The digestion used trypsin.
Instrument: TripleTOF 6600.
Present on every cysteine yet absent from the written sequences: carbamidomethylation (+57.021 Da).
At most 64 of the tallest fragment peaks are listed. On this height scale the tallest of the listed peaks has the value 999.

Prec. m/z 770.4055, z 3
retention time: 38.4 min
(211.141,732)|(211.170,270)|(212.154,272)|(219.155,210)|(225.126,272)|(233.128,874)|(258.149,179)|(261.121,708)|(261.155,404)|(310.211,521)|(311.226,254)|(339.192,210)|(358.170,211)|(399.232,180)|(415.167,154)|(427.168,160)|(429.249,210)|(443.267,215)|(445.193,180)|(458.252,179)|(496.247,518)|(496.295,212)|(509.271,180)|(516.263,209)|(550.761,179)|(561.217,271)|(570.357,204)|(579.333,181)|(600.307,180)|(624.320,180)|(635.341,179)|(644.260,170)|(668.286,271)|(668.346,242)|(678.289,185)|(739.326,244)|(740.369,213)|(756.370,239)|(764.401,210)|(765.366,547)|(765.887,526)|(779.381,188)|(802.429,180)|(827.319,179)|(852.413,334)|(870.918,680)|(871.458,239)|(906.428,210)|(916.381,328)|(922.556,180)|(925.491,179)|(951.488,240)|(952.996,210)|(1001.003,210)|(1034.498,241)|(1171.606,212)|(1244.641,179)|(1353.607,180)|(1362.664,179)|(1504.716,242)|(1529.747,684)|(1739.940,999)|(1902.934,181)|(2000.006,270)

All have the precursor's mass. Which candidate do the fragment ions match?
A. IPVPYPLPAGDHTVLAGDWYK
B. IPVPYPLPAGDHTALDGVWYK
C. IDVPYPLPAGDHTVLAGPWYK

Best fit: A

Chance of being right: 0.99
Ions assigned: 211.141 [b2+], 310.211 [b3+], 358.170 [PYP internal], 496.247 [y3+], 668.286 [y5+], 739.326 [y6+], 756.370 [y14-H2O++], 764.401 [precursor-H2O+++], 765.366 [y14++], 852.413 [y7+], 951.488 [y8+], 1034.498 [y9-H2O+], 1171.606 [y10-H2O+], 1529.747 [y14+], 1902.934 [y17+], 2000.006 [b19+]